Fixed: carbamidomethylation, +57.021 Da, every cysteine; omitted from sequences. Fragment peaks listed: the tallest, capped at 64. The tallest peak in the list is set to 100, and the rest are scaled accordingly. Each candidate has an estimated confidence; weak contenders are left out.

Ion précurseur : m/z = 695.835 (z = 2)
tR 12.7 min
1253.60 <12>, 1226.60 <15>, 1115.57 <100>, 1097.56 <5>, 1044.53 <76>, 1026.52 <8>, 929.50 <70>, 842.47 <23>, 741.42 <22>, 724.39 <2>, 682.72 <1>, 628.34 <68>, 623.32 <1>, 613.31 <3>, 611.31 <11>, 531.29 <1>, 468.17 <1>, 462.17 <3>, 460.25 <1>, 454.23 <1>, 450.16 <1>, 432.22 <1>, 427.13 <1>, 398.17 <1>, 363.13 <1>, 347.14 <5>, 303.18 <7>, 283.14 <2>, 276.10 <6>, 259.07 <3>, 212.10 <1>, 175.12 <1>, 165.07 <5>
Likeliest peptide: M(ox)QADSTLPVEQR
Match confidence: firm
Close rivals: none close
Molecular formula: C56H95N17O22S; Cleavages seen: 10 of 11; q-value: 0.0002; Stretches of unproven order: M1-Q2
Fragment assignments: y10 1115.57 | y9 1044.53 | y8 929.50 | y5 628.34 | y7 842.47 | y6 741.42 | y11-NH3 1226.60 | y5-NH3 611.31 | y9-H2O 1026.52 | y2 303.18 | b2 276.10 | y10-H2O 1097.56 | b3 347.14 | b4 462.17 | y11-H2O++ 613.31 | b2-NH3 259.07 | y6-NH3 724.39 | b3-CH4SO 283.14 | PVEQ internal 454.23 | y4 531.29 | b2-CH4SO 212.10 | y3 432.22 | y1 175.12 | b4-CH4SO 398.17

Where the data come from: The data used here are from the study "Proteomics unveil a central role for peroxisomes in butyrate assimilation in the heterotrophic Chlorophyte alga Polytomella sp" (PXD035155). The sample was obtained from Polytomella sp. SAG 198.80. Sample details: strain: SAG 198.80; material: cells; medium: HBP medium with butyrate (1 gC/L); time: exponential growth phase. Proteins were proteolysed with trypsin. Note that the instrument was Q Exactive HF.